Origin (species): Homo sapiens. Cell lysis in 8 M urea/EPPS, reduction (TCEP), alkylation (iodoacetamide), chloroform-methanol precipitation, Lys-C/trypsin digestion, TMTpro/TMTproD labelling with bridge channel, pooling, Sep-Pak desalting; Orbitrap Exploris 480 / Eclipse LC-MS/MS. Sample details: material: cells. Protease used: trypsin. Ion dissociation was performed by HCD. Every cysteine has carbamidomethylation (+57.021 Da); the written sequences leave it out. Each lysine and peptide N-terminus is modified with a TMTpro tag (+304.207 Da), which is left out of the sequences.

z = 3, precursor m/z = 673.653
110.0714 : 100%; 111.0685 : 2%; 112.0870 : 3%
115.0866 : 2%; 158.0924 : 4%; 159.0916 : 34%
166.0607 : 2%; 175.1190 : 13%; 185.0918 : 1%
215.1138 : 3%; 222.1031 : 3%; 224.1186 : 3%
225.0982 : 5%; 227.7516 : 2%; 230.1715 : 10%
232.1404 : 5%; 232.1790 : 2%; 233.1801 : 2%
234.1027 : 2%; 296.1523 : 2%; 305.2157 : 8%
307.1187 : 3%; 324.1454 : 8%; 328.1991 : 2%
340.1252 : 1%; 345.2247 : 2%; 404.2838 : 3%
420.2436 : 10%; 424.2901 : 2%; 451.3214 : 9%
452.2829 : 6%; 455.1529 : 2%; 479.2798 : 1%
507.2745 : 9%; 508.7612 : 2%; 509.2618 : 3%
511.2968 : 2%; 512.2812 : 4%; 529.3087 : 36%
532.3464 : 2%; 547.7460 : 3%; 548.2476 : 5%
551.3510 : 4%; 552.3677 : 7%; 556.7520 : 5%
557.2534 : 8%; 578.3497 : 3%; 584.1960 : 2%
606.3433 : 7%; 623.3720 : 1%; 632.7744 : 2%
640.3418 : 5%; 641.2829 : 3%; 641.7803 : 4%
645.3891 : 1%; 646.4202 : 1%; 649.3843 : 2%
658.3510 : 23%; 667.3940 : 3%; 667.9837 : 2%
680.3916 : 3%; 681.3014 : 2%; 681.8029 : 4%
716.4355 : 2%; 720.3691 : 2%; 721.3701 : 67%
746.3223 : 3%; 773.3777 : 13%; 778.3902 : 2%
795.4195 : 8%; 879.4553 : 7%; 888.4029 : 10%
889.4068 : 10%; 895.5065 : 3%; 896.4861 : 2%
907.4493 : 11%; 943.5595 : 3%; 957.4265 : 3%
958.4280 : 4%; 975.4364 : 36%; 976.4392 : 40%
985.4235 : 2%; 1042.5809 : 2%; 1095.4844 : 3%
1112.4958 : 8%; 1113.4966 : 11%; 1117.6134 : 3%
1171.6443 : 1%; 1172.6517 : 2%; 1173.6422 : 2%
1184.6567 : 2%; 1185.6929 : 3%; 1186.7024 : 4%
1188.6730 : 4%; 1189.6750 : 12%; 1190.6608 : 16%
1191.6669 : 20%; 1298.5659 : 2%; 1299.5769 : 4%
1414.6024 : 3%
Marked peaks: immonium H (110.0714), immonium R-NH3 (112.0870), y(1)-NH3+ (158.0924), immonium W (159.0916), y(1)+ (175.1190), int(PS) (185.0918), y(2)-NH3+ (215.1138), int(HS) (225.0982), y(2)+ (232.1404), int(WH-CO) (296.1523), tag ion (305.2157), int(WH) (324.1454), y(3)-NH3+ (328.1991), int(HSD) (340.1252), y(3)+ (345.2247), b(1)+ (420.2436), int(HSDD) (455.1529), a(2)+ (479.2798), b(2)+ (507.2745), y(5)-H2O+ (511.2968), y(5)-NH3+ (512.2812), y(5)+ (529.3087), y(10)-H2O++ (547.7460), y(10)++ (556.7520), a(3)+ (578.3497), b(3)+ (606.3433), y(6)-H2O+ (640.3418), y(11)-NH3++ (641.2829), y(11)-NH3++ 13C (641.7803), y(6)+ (658.3510), b(9)++ (681.3014), b(4)+ (721.3701), y(7)+ (773.3777), a(5)+ (879.4553), y(8)+ (888.4029), y(8)+ 13C (889.4068), b(5)+ (907.4493), y(9)-H2O+ (957.4265), y(9)+ (975.4364), y(9)+ 13C (976.4392), y(10)+ (1112.4958), y(10)+ 13C (1113.4966), y(11)+ (1298.5659)
Potential peptides:
  DSVDWHSDDEPSLGR	very strong
Elemental formula: C79[13C]7H128N22[15N]2O32
Monoisotopic mass: 2017.9302 Da
Matched intensity: 71%
Cleavages seen: 13 of 14
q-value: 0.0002
Protein: Alpha-ketoglutarate-dependent dioxygenase alkB homolog 3 (ALKBH3, Q96Q83)
Observed mass: 2017.937 Da
Order not fixed by the main ion series: P11-S12